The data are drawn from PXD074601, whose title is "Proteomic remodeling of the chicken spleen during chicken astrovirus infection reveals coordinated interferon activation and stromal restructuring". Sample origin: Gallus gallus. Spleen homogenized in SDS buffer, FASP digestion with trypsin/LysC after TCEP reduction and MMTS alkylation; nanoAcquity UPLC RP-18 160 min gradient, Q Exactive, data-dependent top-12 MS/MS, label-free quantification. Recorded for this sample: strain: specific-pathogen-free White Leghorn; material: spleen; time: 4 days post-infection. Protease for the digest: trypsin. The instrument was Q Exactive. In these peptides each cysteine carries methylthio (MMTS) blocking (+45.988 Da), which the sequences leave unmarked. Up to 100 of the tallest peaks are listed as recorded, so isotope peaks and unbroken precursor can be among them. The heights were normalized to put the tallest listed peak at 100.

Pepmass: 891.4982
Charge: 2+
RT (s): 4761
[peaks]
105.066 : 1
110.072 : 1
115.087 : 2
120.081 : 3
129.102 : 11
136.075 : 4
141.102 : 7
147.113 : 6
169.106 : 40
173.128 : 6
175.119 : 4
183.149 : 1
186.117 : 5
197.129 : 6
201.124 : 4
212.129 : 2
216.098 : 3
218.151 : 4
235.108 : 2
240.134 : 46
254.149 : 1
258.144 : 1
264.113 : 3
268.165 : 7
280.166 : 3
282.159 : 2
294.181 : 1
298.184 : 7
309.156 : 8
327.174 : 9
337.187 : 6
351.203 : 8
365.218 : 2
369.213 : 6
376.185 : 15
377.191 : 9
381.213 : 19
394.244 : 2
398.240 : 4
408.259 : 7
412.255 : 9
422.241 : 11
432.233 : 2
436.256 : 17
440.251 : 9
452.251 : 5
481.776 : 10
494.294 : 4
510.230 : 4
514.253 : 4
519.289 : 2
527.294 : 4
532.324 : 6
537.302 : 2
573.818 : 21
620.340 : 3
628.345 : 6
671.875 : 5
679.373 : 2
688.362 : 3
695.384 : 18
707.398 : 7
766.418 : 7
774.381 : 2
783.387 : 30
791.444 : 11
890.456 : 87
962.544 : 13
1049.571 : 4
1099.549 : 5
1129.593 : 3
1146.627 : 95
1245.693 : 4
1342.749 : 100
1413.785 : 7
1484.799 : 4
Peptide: SLPAAPVPSPVAPAPAPSR, probability 0.99
Precursor error: -1.0 ppm
Intensity explained: 60%
Cleavages seen: 11 of 18
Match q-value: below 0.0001
Observed mass: 1780.982 Da
Residues the ladder does not order: S1-L2, P3-A4, P10-V11, P13-A14, P15-S18
Fragment assignments: y1 at 175.119 | y5 at 527.294 | y7 at 695.384 | y8 at 766.418 | y10 at 962.544 | y10^2 at 481.776 | y11 at 1049.571 | y12 at 1146.627 | y12^2 at 573.818 | y13 at 1245.693 | y14 at 1342.749 | y14^2 at 671.875 | y15 at 1413.785 | y15^2 at 707.398 | y17^2 at 791.444 | b2 at 201.124 | b4 at 369.213 | b5 at 440.251 | b6 at 537.302 | y12-NH3 at 1129.593 | b3-H2O at 280.166 | b4-H2O at 351.203 | b5-H2O at 422.241 | b6-H2O at 519.289 | a2 at 173.128 | a5 at 412.255 | internal-PV at 197.129 | internal-PAA at 240.134 | internal-APV at 268.165 | internal-PVP at 294.181 | internal-PAAP at 337.187 | internal-APVP at 365.218 | internal-PVPS at 381.213 | internal-PAAPV at 436.256 | internal-PSPVA at 452.251